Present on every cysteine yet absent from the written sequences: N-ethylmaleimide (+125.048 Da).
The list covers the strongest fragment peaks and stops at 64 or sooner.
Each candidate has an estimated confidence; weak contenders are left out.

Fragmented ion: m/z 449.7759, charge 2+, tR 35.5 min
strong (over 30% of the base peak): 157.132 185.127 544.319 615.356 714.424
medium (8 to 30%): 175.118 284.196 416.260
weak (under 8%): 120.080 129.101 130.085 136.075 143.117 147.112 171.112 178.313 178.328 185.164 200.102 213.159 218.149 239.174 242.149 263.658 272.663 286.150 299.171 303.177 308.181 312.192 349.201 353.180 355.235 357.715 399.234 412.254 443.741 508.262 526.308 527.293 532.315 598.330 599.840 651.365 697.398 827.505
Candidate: ALVAQIQR, 0.99
Modified residues: none
Formula: C39H71N13O11
Error: -2.6 ppm
Explained intensity: 92%
Cleavages seen: 7 of 7
Observed mass: 897.537 Da
Order not fixed by the main ion series: none
Fragment matches:
VA-CO internal	143.117
a2	157.132
VA internal	171.112
y1	175.118
b2	185.127
LV-CO internal	185.164
AQ internal	200.102
LV internal	213.159
QI internal	242.149
y4^2	272.663
b3	284.196
y2-NH3	286.150
VAQ internal	299.171
y2	303.177
y5^2	308.181
y6-NH3^2	349.201
b4	355.235
y6^2	357.715
y3-NH3	399.234
LVAQ internal	412.254
y3	416.260
y4-H2O	526.308
y4-NH3	527.293
y4	544.319
y5-NH3	598.330
y5	615.356
y6-NH3	697.398
y6	714.424
y7	827.505

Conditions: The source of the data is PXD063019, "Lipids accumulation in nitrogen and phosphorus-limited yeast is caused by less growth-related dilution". The study's record names Yarrowia lipolytica and Rhodotorula toruloides. The sample: strain: IFO0880; material: cells; method: label-free data-dependent acquisition, Orbitrap Fusion Lumos. Digestion was done with trypsin. Fragmentation technique: HCD.